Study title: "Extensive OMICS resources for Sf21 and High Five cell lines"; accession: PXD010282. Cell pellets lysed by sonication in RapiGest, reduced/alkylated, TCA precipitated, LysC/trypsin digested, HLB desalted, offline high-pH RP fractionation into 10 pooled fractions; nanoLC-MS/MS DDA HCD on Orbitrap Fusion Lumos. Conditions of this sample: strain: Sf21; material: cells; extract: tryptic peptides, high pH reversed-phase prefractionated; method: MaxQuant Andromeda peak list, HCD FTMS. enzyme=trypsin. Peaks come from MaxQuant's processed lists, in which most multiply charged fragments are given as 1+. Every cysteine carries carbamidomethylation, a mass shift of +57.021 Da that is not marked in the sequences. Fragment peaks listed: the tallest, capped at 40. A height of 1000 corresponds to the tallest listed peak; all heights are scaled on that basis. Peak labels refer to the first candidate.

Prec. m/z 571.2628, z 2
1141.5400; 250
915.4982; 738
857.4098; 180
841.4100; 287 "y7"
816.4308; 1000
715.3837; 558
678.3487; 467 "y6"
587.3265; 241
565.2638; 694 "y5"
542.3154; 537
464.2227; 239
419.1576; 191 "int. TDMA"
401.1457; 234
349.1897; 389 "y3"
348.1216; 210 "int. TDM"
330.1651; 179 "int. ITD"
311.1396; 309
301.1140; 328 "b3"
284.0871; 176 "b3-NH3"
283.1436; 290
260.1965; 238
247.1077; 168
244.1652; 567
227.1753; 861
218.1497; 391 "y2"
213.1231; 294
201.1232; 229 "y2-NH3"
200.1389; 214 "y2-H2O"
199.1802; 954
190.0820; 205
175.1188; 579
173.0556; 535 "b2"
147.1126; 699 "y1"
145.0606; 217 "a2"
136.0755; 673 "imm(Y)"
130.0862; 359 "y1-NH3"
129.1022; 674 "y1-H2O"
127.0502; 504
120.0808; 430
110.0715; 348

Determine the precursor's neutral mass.
The calculation (m/z − 1.00728) × 2 returns 1140.511 Da.

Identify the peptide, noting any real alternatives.
GDQYITDMAK
Reliability: very strong

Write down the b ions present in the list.
b2 and b3.

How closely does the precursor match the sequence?
The calculated m/z is 571.2633, so the error is -0.9 ppm.